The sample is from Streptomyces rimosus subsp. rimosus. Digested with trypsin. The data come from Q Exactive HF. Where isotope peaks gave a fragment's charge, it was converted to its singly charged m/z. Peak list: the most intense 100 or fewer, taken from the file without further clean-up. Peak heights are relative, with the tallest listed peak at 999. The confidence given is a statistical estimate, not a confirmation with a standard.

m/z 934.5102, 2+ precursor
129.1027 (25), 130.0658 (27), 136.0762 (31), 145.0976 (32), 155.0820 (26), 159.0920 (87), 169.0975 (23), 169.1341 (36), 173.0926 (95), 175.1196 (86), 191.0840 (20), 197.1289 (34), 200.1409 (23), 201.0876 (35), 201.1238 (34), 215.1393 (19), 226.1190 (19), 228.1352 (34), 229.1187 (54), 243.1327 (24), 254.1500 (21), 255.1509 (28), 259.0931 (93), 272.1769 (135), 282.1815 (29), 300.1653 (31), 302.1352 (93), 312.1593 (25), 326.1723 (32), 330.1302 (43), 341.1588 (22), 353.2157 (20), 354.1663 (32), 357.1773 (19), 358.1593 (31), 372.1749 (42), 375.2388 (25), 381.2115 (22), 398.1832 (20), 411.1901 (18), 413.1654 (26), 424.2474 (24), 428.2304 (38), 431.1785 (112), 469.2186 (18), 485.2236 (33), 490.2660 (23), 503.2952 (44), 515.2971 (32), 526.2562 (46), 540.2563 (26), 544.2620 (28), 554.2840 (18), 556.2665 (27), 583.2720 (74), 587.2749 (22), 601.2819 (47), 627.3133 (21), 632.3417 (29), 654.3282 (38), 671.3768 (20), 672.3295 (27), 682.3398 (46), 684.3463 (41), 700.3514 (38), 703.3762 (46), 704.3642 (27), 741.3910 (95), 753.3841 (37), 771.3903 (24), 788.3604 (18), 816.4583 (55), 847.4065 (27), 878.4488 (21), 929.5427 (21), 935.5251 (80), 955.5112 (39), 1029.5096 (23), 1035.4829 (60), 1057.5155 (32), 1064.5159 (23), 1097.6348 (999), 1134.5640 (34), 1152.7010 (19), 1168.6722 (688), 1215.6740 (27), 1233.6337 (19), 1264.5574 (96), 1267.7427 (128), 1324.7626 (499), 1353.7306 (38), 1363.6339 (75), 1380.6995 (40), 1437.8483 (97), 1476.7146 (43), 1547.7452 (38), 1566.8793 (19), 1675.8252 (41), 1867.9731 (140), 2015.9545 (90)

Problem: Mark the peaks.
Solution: 145.0976: a2; 155.0820: b2-H2O; 169.0975: internal AP; 173.0926: b2; 175.1196: y1; 201.0876: internal AE; 201.1238: internal TV; 215.1393: internal EL-CO; 228.1352: internal GVA; 243.1327: internal EL; 259.0931: internal EE; 282.1815: internal PAL; 302.1352: b3; 330.1302: internal AEE; 354.1663: internal EEL-H2O; 372.1749: internal EEL; 375.2388: y3; 413.1654: b4-H2O; 431.1785: b4; 503.2952: y5; 526.2562: b5-H2O; 544.2620: b5; 583.2720: b6-H2O; 601.2819: b6; 632.3417: y6; 682.3398: b7-H2O; 700.3514: b7; 703.3762: y7; 753.3841: b8-H2O; 771.3903: b8; 816.4583: y8; 929.5427: y9; 1097.6348: y11; 1168.6722: y12; 1267.7427: y13; 1324.7626: y14; 1437.8483: y15; 1566.8793: y16

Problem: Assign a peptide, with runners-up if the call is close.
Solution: TAEELGVAPALLAEAGTVR, 0.99

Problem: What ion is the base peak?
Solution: The peak at m/z 1097.6348 is assigned to y11, which represents the last 11 residues (PALLAEAGTVR), charge 1+.

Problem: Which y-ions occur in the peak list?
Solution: y1, y3, y5, y6, y7, y8, y9, y11, y12, y13, y14, y15 and y16.

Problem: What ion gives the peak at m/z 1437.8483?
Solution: It is y15 at m/z 1437.8483: the last 15 residues (LGVAPALLAEAGTVR), charge 1+.

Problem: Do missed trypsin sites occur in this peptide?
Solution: There are none.